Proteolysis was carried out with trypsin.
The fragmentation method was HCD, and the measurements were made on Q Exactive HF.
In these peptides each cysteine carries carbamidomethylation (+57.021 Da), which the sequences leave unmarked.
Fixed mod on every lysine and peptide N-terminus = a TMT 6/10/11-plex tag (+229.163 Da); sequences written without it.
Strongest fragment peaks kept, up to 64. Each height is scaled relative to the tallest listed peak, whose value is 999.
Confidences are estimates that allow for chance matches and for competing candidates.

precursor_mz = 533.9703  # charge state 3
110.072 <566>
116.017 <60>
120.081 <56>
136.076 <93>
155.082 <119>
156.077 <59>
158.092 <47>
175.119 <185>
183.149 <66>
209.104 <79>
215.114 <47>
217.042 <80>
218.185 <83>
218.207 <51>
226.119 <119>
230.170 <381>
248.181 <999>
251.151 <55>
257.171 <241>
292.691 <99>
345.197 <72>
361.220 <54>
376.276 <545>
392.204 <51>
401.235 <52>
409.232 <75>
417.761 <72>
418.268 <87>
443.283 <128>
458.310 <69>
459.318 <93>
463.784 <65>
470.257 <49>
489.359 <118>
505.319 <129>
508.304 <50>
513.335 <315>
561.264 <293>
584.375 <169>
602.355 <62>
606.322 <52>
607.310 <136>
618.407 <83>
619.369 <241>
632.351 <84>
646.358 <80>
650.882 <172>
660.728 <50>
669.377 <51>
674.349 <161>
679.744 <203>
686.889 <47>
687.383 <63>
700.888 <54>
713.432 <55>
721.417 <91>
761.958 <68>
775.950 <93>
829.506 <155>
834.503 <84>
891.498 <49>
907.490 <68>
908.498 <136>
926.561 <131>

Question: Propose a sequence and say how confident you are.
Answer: GNCLPPLPLPHR 99%

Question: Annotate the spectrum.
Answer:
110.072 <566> immonium H
116.017 <60> ?
120.081 <56> ?
136.076 <93> ?
155.082 <119> ?
156.077 <59> ?
158.092 <47> y1-NH3
175.119 <185> y1
183.149 <66> ?
209.104 <79> ?
215.114 <47> ?
217.042 <80> ?
218.185 <83> ?
218.207 <51> ?
226.119 <119> ?
230.170 <381> whole tag
248.181 <999> ?
251.151 <55> ?
257.171 <241> ?
292.691 <99> ?
345.197 <72> ?
361.220 <54> ?
376.276 <545> ?
392.204 <51> y3-NH3
401.235 <52> b2
409.232 <75> y3
417.761 <72> ?
418.268 <87> ?
443.283 <128> ?
458.310 <69> ?
459.318 <93> ?
463.784 <65> y8²⁺
470.257 <49> ?
489.359 <118> ?
505.319 <129> ?
508.304 <50> ?
513.335 <315> ?
561.264 <293> b3
584.375 <169> ?
602.355 <62> ?
606.322 <52> ?
607.310 <136> ?
618.407 <83> ?
619.369 <241> y5
632.351 <84> ?
646.358 <80> a4
650.882 <172> ?
660.728 <50> ?
669.377 <51> ?
674.349 <161> b4
679.744 <203> ?
686.889 <47> ?
687.383 <63> ?
700.888 <54> ?
713.432 <55> ?
721.417 <91> ?
761.958 <68> ?
775.950 <93> ?
829.506 <155> y7
834.503 <84> ?
891.498 <49> ?
907.490 <68> ?
908.498 <136> ?
926.561 <131> y8